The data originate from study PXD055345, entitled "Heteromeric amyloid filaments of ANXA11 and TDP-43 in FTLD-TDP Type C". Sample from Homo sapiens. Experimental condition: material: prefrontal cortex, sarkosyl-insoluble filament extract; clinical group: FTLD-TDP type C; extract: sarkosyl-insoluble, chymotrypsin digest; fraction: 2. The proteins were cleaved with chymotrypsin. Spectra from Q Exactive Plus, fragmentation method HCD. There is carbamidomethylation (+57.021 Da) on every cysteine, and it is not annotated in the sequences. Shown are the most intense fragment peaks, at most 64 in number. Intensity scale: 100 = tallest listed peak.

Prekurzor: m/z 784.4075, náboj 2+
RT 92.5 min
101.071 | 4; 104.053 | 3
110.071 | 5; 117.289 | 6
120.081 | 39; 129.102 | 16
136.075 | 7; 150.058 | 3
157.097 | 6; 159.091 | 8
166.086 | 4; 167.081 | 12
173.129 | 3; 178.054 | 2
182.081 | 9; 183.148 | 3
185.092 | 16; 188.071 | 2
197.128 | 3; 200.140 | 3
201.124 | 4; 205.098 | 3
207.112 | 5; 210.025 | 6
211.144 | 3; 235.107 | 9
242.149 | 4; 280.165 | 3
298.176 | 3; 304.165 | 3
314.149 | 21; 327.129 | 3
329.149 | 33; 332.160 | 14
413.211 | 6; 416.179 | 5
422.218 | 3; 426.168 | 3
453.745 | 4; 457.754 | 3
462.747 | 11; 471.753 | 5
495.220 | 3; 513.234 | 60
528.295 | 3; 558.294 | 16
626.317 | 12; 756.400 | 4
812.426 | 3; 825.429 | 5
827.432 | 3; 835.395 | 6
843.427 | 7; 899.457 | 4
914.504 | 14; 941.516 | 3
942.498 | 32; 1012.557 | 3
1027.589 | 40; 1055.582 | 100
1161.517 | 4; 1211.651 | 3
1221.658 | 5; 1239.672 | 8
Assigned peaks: 182.08 = y_1+, 329.15 = y_2+, 416.18 = y_3+, 513.23 = y_4+, 626.32 = y_5+, 812.43 = y_7+, 201.12 = b_2+, 558.29 = b_5+, 756.40 = b_7+, 843.43 = b_8+, 422.22 = b_8++, 942.50 = b_9+, 471.75 = b_9++, 1055.58 = b_10+, 528.30 = b_10++, 1239.67 = b_12+, 495.22 = y_4-H2O+, 825.43 = b_8-H2O+, 413.21 = b_8-H2O++, 462.75 = b_9-H2O++, 1221.66 = b_12-H2O+, 173.13 = a_2+, 914.50 = a_9+, 1027.59 = a_10+, 157.10 = internal SP-CO, 167.08 = internal SP-H2O, 183.15 = internal LP-CO, 185.09 = internal SP, 207.11 = internal SF-CO, 211.14 = internal LP, 235.11 = internal SF, 280.17 = internal LPS-H2O, 298.18 = internal LPS, 314.15 = internal PSF-H2O, 332.16 = internal PSF, 120.08 = imm. F, 136.08 = imm. Y
First choice: SLRNSPTSVLPSFY, firm, 99%
Modifications: none
Share of listed intensity explained: 82%
Cleavages seen: 9 of 13
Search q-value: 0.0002
Order not fixed by the main ion series: S1-L2, R3-S5, P6-T7